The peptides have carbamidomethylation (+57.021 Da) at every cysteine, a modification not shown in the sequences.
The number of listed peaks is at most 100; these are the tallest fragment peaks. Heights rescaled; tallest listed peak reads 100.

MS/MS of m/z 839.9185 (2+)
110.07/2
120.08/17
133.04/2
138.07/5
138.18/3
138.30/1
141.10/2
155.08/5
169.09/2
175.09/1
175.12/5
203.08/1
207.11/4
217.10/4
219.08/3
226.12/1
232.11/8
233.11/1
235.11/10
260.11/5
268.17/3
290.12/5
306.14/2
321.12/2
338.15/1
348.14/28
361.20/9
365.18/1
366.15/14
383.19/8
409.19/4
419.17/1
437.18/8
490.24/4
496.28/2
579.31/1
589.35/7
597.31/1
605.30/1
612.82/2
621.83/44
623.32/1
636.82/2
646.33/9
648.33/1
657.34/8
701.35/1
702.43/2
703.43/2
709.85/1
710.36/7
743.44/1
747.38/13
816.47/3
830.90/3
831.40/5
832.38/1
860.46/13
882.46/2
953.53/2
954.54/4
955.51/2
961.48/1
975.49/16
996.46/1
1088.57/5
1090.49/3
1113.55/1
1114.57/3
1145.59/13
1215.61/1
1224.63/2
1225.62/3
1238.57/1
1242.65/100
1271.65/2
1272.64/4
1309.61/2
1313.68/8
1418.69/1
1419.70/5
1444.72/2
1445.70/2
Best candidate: FSMAPGLDLTGVEWR
Match confidence: 99%
Chemical formula: C76H115N19O22S; Calculated mass: 1677.8185 Da; Source protein: Tapasin-related protein (Tapbpl, A6ILT2); Stretches of unproven order: F1-S2, G11-V12
Peak identities:
120.08 immonium F
155.08 int(PG)
175.09 int(MA-CO)
175.12 y1
203.08 int(MA)
207.11 a2
217.10 b2-H2O
219.08 int(SM)
235.11 b2
268.17 int(PGL)
290.12 int(SMA)
338.15 a3
348.14 b3-H2O
361.20 y2
366.15 b3
383.19 int(PGLD)
409.19 a4
419.17 b4-H2O
437.18 b4
490.24 y3
496.28 int(PGLDL)
612.82 y11-H2O 2+
621.83 y11 2+
646.33 y5
657.34 y12 2+
747.38 y6
831.40 parent-NH3 2+
860.46 y7
975.49 y8
1088.57 y9
1145.59 y10
1224.63 y11-H2O
1225.62 y11-NH3
1242.65 y11
1313.68 y12
1444.72 y13

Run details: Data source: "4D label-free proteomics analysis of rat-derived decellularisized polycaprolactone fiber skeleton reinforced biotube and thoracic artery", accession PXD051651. The sample material stems from Rattus norvegicus. Digested with trypsin. MS instrument: Orbitrap Fusion | fragmentation: HCD.